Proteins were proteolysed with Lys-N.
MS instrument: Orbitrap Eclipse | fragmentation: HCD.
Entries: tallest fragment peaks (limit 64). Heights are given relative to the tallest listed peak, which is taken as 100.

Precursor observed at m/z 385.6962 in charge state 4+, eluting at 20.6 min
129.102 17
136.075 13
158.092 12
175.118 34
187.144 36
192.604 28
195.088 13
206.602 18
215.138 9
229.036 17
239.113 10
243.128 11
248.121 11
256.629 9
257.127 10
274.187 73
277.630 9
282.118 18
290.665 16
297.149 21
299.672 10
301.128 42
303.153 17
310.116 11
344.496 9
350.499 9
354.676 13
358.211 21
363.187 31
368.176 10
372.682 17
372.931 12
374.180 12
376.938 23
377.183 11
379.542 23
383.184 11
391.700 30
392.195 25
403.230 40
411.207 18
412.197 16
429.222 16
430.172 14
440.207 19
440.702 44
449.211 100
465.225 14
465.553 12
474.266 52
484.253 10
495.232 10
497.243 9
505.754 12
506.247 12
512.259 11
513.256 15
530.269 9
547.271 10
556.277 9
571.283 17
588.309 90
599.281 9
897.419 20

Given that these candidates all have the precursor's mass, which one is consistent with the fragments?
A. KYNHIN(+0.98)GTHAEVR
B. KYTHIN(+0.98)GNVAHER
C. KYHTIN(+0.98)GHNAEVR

Pick C, KYHTIN(+0.98)GHNAEVR. The matched b and y ions number 5 for A, 10 for B and 13 for C.

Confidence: 98%
Ions assigned: 175.12 y1; 274.19 y2; 403.23 y3; 474.27 y4; 588.31 y5; 363.19 y6^2; 391.70 y7^2; 897.42 y8; 449.21 y8^2; 505.75 y9^2; 556.28 y10^2; 429.22 b3; 530.27 b4; 158.09 y1-17; 571.28 y5-17; 354.68 y6-17^2; 383.18 y7-17^2; 440.21 y8-18^2; 440.70 y8-17^2; 497.24 y9-17^2; 547.27 y10-18^2; 412.20 b3-17; 206.60 b3-17^2; 512.26 b4-18; 257.13 b4-17^2; 187.14 int TI-28; 195.09 int GH; 215.14 int TI; 239.11 int HT; 301.13 int YH; 310.12 int N(+0.98)GH; 136.08 immonium Y